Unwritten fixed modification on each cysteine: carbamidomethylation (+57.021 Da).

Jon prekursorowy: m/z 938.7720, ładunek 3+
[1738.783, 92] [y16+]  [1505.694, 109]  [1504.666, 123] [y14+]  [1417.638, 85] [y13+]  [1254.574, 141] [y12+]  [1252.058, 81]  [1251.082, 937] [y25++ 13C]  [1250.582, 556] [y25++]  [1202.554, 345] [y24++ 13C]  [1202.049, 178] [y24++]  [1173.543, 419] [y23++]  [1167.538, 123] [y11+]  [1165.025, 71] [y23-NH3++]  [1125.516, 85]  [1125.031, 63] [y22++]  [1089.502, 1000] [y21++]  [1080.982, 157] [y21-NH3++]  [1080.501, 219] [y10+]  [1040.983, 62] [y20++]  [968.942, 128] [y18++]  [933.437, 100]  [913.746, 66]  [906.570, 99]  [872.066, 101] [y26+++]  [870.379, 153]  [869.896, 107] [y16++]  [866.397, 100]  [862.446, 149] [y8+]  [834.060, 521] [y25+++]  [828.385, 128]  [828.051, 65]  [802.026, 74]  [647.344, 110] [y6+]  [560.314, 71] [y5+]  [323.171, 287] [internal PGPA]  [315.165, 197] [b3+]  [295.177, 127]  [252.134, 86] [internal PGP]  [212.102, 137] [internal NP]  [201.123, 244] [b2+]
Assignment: SINPGPAPGSPTPHSYSSSMSQSGSQLR [confident, 99%]
Molecular formula: C117H184N36O43S | Matched intensity: 85% | Cleavages seen: 17 of 27 | Precursor neutral mass: 2813.294 Da | Order not shown by the fragments: S1-I2, G9-S10, P11-T12, P13-H14, S19-M20, S21-Q22, G24-R28

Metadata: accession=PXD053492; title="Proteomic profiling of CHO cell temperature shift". The sample was prepared from Cricetulus griseus. The study asks how lowering culture temperature changes the proteome of a monoclonal antibody-producing CHO-K1 cell line. Shake-flask cultures were grown at 37 °C, and after 48 h some flasks were shifted to 31 °C while the others stayed at 37 °C. Cells were sampled for label-free LC-MS/MS proteomics. Sample conditions: strain: CHO-K1 (monoclonal antibody producing); material: cells; medium: SFM-II; treatment: temperature shift to 31 °C. Digestion was done with trypsin. Instrument: Orbitrap Eclipse; fragmentation: HCD.